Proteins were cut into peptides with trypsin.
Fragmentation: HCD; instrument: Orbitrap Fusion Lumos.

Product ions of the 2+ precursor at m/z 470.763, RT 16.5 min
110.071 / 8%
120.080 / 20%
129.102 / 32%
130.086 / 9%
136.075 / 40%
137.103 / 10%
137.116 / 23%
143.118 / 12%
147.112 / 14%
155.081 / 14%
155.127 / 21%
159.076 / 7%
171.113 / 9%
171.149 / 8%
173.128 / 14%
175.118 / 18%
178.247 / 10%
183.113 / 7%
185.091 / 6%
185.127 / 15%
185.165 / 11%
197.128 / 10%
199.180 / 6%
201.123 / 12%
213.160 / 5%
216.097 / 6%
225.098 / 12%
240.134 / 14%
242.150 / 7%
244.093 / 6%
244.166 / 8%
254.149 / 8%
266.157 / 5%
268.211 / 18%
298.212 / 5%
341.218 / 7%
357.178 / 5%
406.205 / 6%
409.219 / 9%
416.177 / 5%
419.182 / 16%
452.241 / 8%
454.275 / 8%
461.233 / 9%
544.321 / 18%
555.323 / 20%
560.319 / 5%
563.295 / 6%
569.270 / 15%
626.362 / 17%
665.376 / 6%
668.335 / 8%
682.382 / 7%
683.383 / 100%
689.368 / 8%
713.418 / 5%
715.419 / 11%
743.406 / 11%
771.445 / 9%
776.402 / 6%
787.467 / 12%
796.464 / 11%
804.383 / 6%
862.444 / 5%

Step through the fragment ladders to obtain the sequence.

The precursor at m/z 470.763, charge 2+, has a neutral mass of 939.511 Da.

y series | from C-terminus | start H2O + H+ (19.018):
y1 155.127: +136.109 = K(+8.01)
y2 268.211: +113.084 = L/I
y(n) 454.275: +186.064 = maybe W, or A + D, or E + G; order not shown
y(n) 555.323: +101.048 = T
y(n) 626.362: +71.039 = A
y(n) 683.383: +57.021 = G
y(n) 796.464: +113.081 = L/I
Between the last y ion and the whole peptide (MH+): 144.05 = maybe G + S; order not shown

These singly charged ions give only part of the sequence: [144.05]LGAT[186.064]LK(+8.01). Leu and Ile weigh the same, so both are written L.

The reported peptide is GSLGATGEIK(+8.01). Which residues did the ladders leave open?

GS accounts for the 144.05 gap (calc. 144.053).
GE accounts for the 186.064 gap (calc. 186.064).
The whole peptide comes to 939.512 Da, against 939.511 measured.

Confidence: almost certain, 99%
Annotation:
- 137.116: y1-H2O
- 155.127: y1
- 240.134: b3-H2O
- 242.150: int LGA
- 268.211: y2
- 454.275: y4
- 555.323: y5
- 626.362: y6
- 665.376: y7-H2O
- 683.383: y7
- 796.464: y8